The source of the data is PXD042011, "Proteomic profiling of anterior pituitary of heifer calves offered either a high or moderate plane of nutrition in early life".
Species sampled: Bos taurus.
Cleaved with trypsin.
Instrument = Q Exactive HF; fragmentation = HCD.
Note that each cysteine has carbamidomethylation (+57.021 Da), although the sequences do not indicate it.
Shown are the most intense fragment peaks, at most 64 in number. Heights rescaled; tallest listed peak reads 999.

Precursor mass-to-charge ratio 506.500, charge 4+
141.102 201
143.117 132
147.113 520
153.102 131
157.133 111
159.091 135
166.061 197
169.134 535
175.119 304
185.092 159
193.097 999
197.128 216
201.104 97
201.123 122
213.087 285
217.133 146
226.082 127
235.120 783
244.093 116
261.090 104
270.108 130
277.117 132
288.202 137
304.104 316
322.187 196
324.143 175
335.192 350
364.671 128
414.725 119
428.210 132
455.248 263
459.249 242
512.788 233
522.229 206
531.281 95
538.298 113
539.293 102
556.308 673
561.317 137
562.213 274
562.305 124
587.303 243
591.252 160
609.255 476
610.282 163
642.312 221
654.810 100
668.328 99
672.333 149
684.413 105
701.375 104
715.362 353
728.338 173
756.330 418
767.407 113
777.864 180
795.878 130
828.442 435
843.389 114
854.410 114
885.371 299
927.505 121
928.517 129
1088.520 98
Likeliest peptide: YRSDSFENPVLQQHFR (high)
Mods: none | Elemental formula: C90H131N27O27 | Calculated mass: 2021.9708 Da | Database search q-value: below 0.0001 | Protein: X-ray repair cross-complementing protein 6 (XRCC6, F1MMD5) | Neutral mass: 2021.971 Da
What each peak is: 175.119: y_1 | 322.187: y_2 | 459.249: y_3 | 587.303: y_4 | 715.362: y_5 | 828.442: y_6 | 414.725: y_6++ | 927.505: y_7 | 512.788: y_8++ | 522.229: b_4 | 609.255: b_5 | 756.330: b_6 | 885.371: b_7 | 654.810: b_11++ | 843.389: y_14-H2O++ | 591.252: b_5-H2O | 728.338: a_6 | 928.517: y_7 13C